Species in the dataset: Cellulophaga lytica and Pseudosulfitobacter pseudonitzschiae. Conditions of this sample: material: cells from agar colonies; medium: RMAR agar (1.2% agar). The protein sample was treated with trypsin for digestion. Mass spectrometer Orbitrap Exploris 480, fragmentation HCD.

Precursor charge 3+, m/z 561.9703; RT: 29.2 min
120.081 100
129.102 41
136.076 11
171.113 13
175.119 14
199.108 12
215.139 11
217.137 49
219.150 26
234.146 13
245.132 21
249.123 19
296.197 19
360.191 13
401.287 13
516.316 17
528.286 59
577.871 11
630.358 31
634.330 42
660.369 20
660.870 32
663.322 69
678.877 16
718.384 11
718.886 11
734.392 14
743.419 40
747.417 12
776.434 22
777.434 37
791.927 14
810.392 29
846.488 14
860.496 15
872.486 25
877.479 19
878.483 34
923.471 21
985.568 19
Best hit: TPENEKLELNDIIR - confident
Error: +3.1 ppm
Observed mass: 1682.889 Da
Order not fixed by the main ion series: N4-K6, E8-L9
What each peak is:
120.081 100 none
129.102 41 none
136.076 11 none
171.113 13 a(2)
175.119 14 y(1)
199.108 12 b(2)
215.139 11 none
217.137 49 none
219.150 26 none
234.146 13 none
245.132 21 none
249.123 19 none
296.197 19 none
360.191 13 none
401.287 13 y(3)
516.316 17 y(4)
528.286 59 y(13)^3+
577.871 11 none
630.358 31 y(5)
634.330 42 none
660.369 20 none
660.870 32 none
663.322 69 none
678.877 16 y(11)^2+
718.384 11 none
718.886 11 none
734.392 14 y(12)-H2O^2+
743.419 40 none
747.417 12 none
776.434 22 none
777.434 37 none
791.927 14 y(13)^2+
810.392 29 none
846.488 14 none
860.496 15 none
872.486 25 y(7)
877.479 19 none
878.483 34 none
923.471 21 none
985.568 19 y(8)